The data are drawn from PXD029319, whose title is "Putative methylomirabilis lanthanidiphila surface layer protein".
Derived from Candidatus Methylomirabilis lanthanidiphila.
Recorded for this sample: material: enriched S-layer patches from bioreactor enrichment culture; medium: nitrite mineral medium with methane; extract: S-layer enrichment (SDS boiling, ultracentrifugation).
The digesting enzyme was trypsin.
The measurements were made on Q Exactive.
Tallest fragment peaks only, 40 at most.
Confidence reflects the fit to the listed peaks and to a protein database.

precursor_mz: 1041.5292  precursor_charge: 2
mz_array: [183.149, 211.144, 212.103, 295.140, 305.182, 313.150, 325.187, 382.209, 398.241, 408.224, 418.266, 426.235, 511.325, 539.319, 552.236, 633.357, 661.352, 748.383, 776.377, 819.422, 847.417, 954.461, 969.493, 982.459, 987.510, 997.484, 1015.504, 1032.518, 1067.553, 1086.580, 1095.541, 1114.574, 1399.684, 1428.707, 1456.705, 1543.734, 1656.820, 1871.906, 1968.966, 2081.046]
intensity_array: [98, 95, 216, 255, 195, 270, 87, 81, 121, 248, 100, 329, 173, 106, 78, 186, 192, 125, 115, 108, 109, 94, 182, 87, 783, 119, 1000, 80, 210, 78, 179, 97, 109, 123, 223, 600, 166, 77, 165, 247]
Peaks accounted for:
y3	305.182
y4	418.266
y6	661.352
y7	776.377
y8	847.417
y10	1015.504
y11	1114.574
y15	1399.684
y16	1456.705
y17	1543.734
y18	1656.820
y20	1871.906
y21	1968.966
b2	211.144
b3	325.187
b4	426.235
b5	539.319
b12	1067.553
b4-H2O	408.224
a2	183.149
a4	398.241
a5	511.325
parent-H2O 2+	1032.518
int. PN	212.103
int. PNT-H2O	295.140
int. PNT	313.150
int. NVPA	382.209
Best match: LPNTLSGGGGNVPAADNT(fo)LGTK 70%; alternatively anything else 30%
Precursor neutral mass: 2081.044 Da